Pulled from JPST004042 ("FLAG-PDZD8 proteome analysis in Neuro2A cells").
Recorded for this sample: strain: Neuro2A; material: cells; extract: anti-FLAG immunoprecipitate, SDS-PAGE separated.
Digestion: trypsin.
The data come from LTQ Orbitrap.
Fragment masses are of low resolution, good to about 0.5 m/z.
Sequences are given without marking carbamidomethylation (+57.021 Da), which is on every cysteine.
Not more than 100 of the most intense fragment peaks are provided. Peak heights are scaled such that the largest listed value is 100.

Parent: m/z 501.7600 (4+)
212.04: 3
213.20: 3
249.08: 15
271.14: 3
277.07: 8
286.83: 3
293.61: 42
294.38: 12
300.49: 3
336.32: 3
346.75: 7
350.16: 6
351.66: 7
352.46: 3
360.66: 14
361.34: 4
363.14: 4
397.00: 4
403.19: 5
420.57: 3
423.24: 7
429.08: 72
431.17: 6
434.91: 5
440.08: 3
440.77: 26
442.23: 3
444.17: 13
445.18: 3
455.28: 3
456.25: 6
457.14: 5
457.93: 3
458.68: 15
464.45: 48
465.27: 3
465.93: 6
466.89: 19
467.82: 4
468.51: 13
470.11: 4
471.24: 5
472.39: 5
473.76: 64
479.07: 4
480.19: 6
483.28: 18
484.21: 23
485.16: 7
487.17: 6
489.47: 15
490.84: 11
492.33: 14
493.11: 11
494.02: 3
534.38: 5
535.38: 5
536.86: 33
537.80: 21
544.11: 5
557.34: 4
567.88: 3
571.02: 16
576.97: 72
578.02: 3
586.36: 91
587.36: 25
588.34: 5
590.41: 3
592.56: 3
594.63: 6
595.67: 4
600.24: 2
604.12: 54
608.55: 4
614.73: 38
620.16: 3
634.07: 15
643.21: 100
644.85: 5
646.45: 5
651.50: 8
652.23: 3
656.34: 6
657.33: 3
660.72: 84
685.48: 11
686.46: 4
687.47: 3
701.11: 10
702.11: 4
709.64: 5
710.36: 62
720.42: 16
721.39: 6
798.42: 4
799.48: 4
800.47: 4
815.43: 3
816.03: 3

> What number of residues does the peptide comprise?
Length: 17 residues.

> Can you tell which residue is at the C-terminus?
The residue is lysine (K).

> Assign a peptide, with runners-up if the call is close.
YLKEGEPDHHIVPNVEK, firm

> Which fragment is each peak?
a(2) 249.08 | b(2) 277.07 | b(6)^2 360.66 | y(11)^3 429.08 | b(11)^3 440.77 | b(8)^2 466.89 | y(8)^2 468.51 | b(12)^3 473.76 | y(4) 489.47 | b(4) 534.38 | y(9)^2 536.86 | y(15)^3 or b(15)^3 576.97 | y(5) 586.36 | y(5) iso1 587.36 | b(10)^2 604.12 | y(16)^3 614.73 | y(11)-18^2 634.07 | y(11)^2 643.21 | b(11)^2 660.72 | y(6) 685.48 | y(6) iso1 686.46 | b(12)-18^2 701.11 | b(6) 720.42 | b(6) iso1 721.39

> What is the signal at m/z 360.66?
Ion: b(6)^2. m/z: 360.66. Corresponds to the first 6 residues (YLKEGE), charge 2+.

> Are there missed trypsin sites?
1 left uncut: after K3.